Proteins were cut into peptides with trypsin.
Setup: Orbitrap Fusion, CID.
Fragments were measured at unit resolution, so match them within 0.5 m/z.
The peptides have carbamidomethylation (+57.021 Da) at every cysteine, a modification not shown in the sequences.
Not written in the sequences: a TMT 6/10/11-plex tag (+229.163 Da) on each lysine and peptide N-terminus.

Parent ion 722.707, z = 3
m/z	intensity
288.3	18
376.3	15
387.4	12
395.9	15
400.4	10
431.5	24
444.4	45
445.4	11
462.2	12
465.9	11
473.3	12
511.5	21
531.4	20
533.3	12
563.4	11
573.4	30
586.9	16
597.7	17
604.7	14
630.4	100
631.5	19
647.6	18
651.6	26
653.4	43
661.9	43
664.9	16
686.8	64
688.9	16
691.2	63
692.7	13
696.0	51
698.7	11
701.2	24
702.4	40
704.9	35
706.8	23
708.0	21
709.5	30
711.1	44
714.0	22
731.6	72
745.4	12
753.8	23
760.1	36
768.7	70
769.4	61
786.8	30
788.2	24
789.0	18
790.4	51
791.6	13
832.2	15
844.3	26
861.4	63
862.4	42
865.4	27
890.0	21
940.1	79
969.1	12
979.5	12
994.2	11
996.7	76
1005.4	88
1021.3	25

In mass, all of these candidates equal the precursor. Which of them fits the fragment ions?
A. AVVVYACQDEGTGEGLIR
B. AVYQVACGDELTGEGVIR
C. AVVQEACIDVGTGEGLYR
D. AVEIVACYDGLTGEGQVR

B, which is AVYQVACGDELTGEGVIR. Matched fragment ions of the b and y series: 6 for A, 15 for B, 1 for C and 2 for D.

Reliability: confident
Peak assignments:
- 288.3: y(2)+
- 387.4: y(3)+
- 400.4: b(2)+
- 444.4: y(4)+
- 445.4: y(4)+ M+1
- 563.4: b(3)+
- 573.4: y(5)+ or y(11)++
- 597.7: b(9)++
- 630.4: y(6)+
- 631.5: y(6)+ M+1
- 653.4: y(12)++
- 661.9: b(10)++
- 688.9: y(13)++
- 731.6: y(7)+
- 760.1: b(12)-H2O++
- 790.4: b(5)+
- 861.4: b(6)+
- 862.4: b(6)+ M+1
- 940.1: b(16)++
- 996.7: b(17)++